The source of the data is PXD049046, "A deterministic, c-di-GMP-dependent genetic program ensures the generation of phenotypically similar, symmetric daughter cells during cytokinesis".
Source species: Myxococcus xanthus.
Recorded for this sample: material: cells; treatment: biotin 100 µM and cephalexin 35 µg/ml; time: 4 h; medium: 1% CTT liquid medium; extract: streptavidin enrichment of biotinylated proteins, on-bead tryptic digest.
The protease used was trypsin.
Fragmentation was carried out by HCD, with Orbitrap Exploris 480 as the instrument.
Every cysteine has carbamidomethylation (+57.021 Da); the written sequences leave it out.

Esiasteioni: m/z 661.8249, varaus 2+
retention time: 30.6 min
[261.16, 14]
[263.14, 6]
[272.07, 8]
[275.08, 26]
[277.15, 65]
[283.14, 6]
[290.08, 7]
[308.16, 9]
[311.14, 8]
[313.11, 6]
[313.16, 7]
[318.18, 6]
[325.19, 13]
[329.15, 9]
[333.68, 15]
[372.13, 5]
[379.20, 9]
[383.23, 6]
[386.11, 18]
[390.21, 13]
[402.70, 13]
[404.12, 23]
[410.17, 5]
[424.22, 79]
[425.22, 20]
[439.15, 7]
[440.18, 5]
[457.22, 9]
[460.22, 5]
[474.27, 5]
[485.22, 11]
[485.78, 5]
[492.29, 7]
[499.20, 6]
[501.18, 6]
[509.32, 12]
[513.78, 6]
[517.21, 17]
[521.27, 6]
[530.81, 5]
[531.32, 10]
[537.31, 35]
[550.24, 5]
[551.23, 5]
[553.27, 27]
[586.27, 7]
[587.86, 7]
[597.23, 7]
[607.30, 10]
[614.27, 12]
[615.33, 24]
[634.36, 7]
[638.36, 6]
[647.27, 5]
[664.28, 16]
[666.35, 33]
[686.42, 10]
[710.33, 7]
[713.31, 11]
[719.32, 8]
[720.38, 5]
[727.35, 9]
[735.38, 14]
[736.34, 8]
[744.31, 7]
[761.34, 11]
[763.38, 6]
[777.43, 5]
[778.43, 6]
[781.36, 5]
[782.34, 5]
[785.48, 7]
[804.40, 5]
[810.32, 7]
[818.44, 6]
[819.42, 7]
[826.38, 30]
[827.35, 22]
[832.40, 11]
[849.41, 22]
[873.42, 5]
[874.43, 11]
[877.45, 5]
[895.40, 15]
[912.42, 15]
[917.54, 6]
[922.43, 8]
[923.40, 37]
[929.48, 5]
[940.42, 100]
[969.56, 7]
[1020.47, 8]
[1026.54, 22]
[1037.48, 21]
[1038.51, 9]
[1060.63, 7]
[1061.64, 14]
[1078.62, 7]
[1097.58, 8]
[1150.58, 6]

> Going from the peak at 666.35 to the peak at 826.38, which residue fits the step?
A gap of 160.03 fits cysteine (C) with carbamidomethylation, residue mass 160.03.

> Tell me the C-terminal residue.
G, that is, glycine.

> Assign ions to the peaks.
y(4) 383.23 | b(2) 277.15 | b(3) 424.22 | b(4) 537.31 | b(5) 666.35 | b(6) 826.38 | b(7) 940.42 | b(8) 1037.48 | b(7)-17 923.40 | a(4) 509.32 | a(5) 638.36 | internal NPL 325.19 | internal CNP 372.13 | internal FIE 390.21 | internal ECN 404.12 | internal CNPL 485.22 | internal ECNP 501.18 | internal FIEC 550.24 | internal YFIE 553.27

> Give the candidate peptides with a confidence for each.
IYFIECNPLPG (99%)

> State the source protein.
D-alanine--D-alanine ligase (BHS09_20155, A0AAE6G1V8), residues 629 to 639 (not unique: other genes encoding it, 1).

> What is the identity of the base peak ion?
m/z 940.42 represents b(7), namely the first 7 residues (IYFIECN), charge 1+.